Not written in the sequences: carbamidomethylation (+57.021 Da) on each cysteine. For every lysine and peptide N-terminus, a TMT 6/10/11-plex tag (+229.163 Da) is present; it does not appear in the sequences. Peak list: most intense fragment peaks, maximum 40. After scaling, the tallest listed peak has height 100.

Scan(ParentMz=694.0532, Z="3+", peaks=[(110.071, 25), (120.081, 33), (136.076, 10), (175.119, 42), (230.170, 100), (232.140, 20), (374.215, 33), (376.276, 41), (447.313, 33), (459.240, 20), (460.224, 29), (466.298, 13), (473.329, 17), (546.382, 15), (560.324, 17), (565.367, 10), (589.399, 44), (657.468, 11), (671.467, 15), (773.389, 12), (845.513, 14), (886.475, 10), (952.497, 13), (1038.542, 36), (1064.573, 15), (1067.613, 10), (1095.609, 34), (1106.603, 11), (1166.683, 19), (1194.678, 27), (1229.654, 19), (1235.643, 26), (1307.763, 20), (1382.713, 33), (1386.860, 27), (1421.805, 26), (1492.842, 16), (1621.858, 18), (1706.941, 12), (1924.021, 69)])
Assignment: EKEYSVLNAVDQAR
Confidence: 99%
Modifications: only the fixed ones | Error: +0.6 ppm | Intensity explained: 41% | Protein: Utrophin (UTRN, P46939) | Location: 2611-2624 | Observed mass: 2079.138 Da | Residues the ladder does not order: E1-E3, Y4-S5, V10-D11, Q12-A13
Peak labels: 136.076: imm(Y), 175.119: y1, 230.170: intact tag, 374.215: y3, 773.389: y7, 845.513: b3, 886.475: y8, 1067.613: a5, 1095.609: b5, 1166.683: a6, 1194.678: b6, 1235.643: y11, 1307.763: b7, 1421.805: b8, 1492.842: b9, 1706.941: b11

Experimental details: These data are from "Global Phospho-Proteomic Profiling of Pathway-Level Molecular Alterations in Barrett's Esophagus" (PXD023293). Organism(s): Homo sapiens. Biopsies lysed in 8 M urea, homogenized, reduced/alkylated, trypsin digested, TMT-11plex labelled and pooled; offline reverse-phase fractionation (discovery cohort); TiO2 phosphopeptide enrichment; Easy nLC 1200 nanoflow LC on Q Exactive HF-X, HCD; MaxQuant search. Sample conditions: material: esophageal biopsy; multiplexed: Barrett's esophagus, paired adjacent normal and non-Barrett's control biopsies. Digestion was done with trypsin. Tandem mass spectra were obtained on Q Exactive HF-X. Charge deconvolution was applied to those fragments whose charge was readable.